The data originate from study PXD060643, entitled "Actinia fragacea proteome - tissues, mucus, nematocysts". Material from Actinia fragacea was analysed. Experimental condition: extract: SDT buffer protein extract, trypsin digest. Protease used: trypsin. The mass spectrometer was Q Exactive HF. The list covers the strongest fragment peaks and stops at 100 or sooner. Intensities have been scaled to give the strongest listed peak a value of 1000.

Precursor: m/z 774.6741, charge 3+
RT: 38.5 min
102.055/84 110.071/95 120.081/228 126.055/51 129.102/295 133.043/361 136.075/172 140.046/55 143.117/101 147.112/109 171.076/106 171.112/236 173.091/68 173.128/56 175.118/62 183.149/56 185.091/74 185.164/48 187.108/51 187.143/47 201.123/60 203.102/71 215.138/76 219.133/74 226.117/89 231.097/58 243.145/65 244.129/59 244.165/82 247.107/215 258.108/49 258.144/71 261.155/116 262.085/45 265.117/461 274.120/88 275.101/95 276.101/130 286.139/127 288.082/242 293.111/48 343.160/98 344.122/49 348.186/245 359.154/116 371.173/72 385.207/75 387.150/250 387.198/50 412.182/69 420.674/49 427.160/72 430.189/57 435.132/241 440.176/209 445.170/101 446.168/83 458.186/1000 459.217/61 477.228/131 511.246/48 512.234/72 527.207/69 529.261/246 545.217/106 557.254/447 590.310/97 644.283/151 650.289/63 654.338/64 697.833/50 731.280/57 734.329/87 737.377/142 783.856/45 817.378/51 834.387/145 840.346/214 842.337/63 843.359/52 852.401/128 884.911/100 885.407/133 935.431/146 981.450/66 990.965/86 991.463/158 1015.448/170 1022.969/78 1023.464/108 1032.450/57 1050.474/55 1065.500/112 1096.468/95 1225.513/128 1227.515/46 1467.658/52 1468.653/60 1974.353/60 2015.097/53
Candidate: EYC[Carbamidomethyl]TTTVNKEDEDFLESNK
Posterior probability: 99%
Chemical formula: C97H148N24O40S; Theoretical neutral mass: 2321.0005 Da; Precursor error: -0.0 ppm; Bonds covered: 16 of 18; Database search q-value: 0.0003; Protein match: Hephaestin-like protein isoform X1 (LOC116308768, A0A6P8J5W3); Observed mass: 2321.000 Da
Annotated peaks: 102.055 a1, 120.081 imm(F), 129.102 y1-H2O, 133.043 imm(C(cam)), 136.075 imm(Y), 147.112 y1, 243.145 y2-H2O, 244.129 y2-NH3, 261.155 y2, 265.117 a2, 275.101 b2-H2O, 293.111 b2, 348.186 y3, 435.132 b3-H2O, 459.217 y4-H2O, 477.228 y4, 590.310 y5, 734.329 y12(2+), 737.377 y6, 783.856 y13(2+), 834.387 y14(2+), 852.401 y7, 884.911 y15(2+), 885.407 y15(2+) 13C, 935.431 y16(2+), 981.450 y8, 1015.448 y17(2+), 1096.468 y9, 1225.513 y10, 1467.658 y12, 1468.653 y12 13C